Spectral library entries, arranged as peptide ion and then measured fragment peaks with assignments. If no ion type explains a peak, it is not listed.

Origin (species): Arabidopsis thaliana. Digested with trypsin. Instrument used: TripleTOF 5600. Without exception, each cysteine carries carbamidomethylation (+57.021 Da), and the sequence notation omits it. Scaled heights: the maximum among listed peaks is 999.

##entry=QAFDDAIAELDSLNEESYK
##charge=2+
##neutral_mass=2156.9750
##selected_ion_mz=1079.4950
m/z	Abundance	ion
378.1297	14	int FDD
397.2073	20	y3
445.1707	10	b4-17
526.2505	21	y4
559.2123	15	b5-18
560.1964	18	b5-17
631.2416	54	b6-17
648.2630	22	b6
744.3228	29	b7-17
761.3561	35	b7
769.3316	23	y6
814.3624	13	b8-18
815.3679	19	b8-17
832.3710	18	b8
944.3997	18	b9-17
961.4313	34	b9
969.4540	21	y8
1074.5267	17	b10
1084.4803	82	y9
1189.5542	16	b11
1197.5731	74	y10
1308.6080	10	y11-18
1326.6058	87	y11
1379.6486	15	y12-18
1380.6298	20	y12-17
1397.6508	180	y12
1510.7292	65	y13
1581.7841	18	y14
1696.7889	28	y15
2157.9897	999	precursor
//
Probability correct: 99%